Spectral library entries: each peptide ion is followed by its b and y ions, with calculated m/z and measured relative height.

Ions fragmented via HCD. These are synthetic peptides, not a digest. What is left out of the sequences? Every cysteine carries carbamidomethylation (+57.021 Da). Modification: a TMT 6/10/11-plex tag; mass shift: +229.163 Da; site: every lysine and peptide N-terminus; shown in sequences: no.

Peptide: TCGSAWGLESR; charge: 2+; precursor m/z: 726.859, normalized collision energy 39
<peaks>
175.119, 730 (y1)
262.151, 1000 (y2)
331.218, 290 (b1)
391.194, 60 (y3)
491.249, 100 (b2)
504.278, 30 (y4)
548.270, 90 (b3)
561.299, 190 (y5)
635.302, 310 (b4)
706.339, 490 (b5)
747.378, 100 (y6)
818.416, 100 (y7)
892.418, 180 (b6)
905.448, 60 (y8)
949.440, 510 (b7)
962.469, 120 (y9)
1062.524, 110 (b8)
1122.500, 150 (y10)
1191.567, 130 (b9)
1278.599, 80 (b10)
</peaks>

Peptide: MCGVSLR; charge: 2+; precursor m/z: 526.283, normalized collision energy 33
<peaks>
175.119, 1000 (y1)
288.203, 80 (y2)
361.211, 230 (b1)
375.235, 140 (y3)
474.303, 30 (y4)
521.241, 110 (b2)
531.325, 130 (y5)
578.263, 230 (b3)
677.331, 440 (b4)
691.356, 280 (y6)
764.363, 640 (b5)
877.447, 220 (b6)
</peaks>

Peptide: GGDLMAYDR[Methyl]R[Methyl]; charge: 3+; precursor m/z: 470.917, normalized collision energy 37
<peaks>
180.129, 990 (y2^2+)
189.135, 500 (y1)
237.643, 40 (y3^2+)
287.192, 30 (b1)
319.174, 40 (y4^2+)
344.213, 50 (b2)
354.693, 60 (y5^2+)
359.251, 120 (y2)
420.213, 50 (y6^2+)
459.240, 1000 (b3)
476.755, 350 (y7^2+)
534.269, 10 (y8^2+)
562.779, 20 (y9^2+)
572.324, 450 (b4)
611.808, 10 (b9^2+)
703.365, 140 (b5)
708.379, 10 (y5)
774.402, 70 (b6)
1052.492, 60 (b8)
</peaks>

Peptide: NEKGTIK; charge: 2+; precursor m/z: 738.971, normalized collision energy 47
<peaks>
344.213, 820 (b1)
376.276, 1000 (y1)
473.256, 720 (b2)
489.360, 280 (y2)
502.847, 40 (y5^2+)
590.407, 120 (y3)
647.429, 390 (y4)
830.514, 240 (b3)
887.535, 220 (b4)
988.583, 120 (b5)
1004.687, 40 (y5)
1101.667, 40 (b6)
</peaks>

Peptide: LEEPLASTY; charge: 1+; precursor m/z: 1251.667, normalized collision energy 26
<peaks>
343.254, 100 (b1)
472.297, 240 (b2)
601.339, 1000 (b3)
651.335, 220 (y6)
698.392, 100 (b4)
780.377, 30 (y7)
811.476, 450 (b5)
882.513, 710 (b6)
909.420, 20 (y8)
969.545, 390 (b7)
1070.593, 250 (b8)
</peaks>

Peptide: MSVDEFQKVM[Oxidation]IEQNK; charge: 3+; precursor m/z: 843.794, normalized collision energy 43
<peaks>
361.211, 380 (b1)
376.276, 1000 (y1)
448.243, 450 (b2)
490.319, 520 (y2)
547.311, 110 (b3)
618.377, 390 (y3)
662.338, 680 (b4)
712.386, 220 (b8^2+)
747.420, 400 (y4)
761.921, 60 (b9^2+)
791.381, 360 (b5)
860.504, 220 (y5)
938.449, 140 (b6)
1066.508, 130 (b7)
</peaks>